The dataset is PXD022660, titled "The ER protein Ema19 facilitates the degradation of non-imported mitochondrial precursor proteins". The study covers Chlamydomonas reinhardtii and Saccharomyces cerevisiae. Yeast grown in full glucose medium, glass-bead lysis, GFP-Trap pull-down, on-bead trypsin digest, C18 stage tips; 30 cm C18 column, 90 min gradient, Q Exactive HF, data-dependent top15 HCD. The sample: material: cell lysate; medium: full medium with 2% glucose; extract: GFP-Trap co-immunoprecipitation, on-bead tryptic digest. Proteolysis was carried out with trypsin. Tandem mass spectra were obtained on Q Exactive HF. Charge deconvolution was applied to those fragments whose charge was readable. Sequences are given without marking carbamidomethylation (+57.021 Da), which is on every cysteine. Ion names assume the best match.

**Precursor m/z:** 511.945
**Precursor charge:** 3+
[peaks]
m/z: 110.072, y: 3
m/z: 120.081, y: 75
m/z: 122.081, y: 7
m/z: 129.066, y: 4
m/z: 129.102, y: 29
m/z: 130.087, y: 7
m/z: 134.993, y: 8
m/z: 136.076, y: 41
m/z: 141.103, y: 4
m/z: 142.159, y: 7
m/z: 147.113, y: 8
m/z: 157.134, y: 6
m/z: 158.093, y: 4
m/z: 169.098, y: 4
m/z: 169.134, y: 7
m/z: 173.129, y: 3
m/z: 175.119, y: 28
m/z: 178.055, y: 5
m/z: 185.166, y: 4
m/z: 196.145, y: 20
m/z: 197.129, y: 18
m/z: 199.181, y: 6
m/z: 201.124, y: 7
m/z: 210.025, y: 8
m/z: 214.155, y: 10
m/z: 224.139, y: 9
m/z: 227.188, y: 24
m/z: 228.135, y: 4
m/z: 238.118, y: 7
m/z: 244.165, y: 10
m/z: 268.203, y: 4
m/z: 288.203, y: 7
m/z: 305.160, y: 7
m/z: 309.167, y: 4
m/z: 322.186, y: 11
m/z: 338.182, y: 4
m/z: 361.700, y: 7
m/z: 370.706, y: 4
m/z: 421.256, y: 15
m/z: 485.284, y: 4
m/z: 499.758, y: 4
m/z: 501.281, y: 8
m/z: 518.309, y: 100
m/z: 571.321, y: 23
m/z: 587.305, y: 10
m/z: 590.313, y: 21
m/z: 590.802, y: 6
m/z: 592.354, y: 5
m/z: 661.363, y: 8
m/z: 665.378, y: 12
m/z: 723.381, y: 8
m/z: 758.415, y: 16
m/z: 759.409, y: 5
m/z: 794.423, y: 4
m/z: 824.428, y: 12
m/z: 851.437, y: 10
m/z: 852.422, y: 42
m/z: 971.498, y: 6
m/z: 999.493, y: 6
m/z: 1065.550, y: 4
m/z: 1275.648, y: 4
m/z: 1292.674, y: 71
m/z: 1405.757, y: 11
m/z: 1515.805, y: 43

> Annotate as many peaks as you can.
| m/z | ion |
|---|---|
| 120.08 | imm(F) |
| 158.09 | y1-NH3 |
| 169.13 | int(PV-CO) |
| 175.12 | y1 |
| 197.13 | int(PV) |
| 214.16 | a2 |
| 224.14 | b2-H2O |
| 228.14 | int(LN) |
| 305.16 | y2-NH3 |
| 322.19 | y2 |
| 361.70 | b6-H2O²⁺ |
| 370.71 | b6²⁺ |
| 421.26 | y3 |
| 499.76 | b8-H2O²⁺ |
| 501.28 | y4-NH3 |
| 518.31 | y4 |
| 665.38 | y5 |
| 723.38 | b6-NH3 |
| 794.42 | y6 |
| 851.44 | b7-H2O |
| 852.42 | b7-NH3 |
| 999.49 | b8-NH3 |
| 1065.55 | y8 |
| 1275.65 | y10-NH3 |
| 1292.67 | y10 |
| 1405.76 | y11 |

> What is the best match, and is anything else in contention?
{"QLLNRDEFPVFR": "very strong, 99%"}

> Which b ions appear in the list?
b6.

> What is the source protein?
TATA-binding protein-associated factor MOT1 (MOT1, P32333, Saccharomyces cerevisiae), residues 797 to 808.